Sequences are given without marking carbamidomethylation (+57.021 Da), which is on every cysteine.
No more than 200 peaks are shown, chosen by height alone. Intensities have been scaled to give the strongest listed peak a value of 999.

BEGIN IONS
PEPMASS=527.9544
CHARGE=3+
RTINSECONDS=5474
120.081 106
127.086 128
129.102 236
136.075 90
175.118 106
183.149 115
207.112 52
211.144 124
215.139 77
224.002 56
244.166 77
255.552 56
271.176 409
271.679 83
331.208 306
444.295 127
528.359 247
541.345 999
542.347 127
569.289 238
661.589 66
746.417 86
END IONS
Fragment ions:
y1 175.118
y3 331.208
y4 444.295
y5 541.345
y5++ 271.176
internal-LP-CO 183.149
internal-LP 211.144
y5++ M+1 271.679
y5 M+1 542.347
Peptide: LLQEEEEGLPLVGR (strong)
PTMs: none
Molecular formula: C69H116N18O24
Theoretical neutral mass: 1580.8410 Da
Explained intensity: 61%
Bonds covered: 4 of 13
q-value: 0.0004
Protein match: LexA repressor (lexA, P0A7C4)
Measured neutral mass: 1580.841 Da
Order taken from the database: L1-L9, V12-G13

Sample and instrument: The study covers Escherichia coli and Bacillus subtilis subsp. subtilis 6051-HGW. Recorded for this sample: strain: K12; material: cells; medium: M9 minimal medium with glucose; treatment: glucose-2-13C labeling; dose: 0% 13C2 glucose (natural abundance). The digesting enzyme was trypsin. Acquisition details: instrument Q Exactive Plus, fragmentation HCD.